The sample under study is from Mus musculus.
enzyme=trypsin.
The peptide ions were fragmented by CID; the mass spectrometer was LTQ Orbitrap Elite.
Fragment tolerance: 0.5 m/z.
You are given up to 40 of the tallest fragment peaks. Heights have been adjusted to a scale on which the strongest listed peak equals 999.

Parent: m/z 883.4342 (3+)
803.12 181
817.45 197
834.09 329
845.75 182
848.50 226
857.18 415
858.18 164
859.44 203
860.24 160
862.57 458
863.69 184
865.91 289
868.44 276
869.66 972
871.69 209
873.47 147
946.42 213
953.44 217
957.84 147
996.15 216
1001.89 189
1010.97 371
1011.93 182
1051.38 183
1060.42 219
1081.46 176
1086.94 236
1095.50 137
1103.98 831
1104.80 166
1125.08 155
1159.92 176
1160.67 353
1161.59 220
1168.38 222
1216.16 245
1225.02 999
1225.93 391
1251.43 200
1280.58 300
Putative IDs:
1. AKELWDTLYQLETDK[+58.0055]FEFGEK	25%
Neutral mass: 2647.281 Da
Ions assigned: {"y19²⁺": 1225.02, "y17²⁺": 1103.98, "y16²⁺": 1010.97, "y18²⁺": 1160.67, "y15²⁺": 953.44}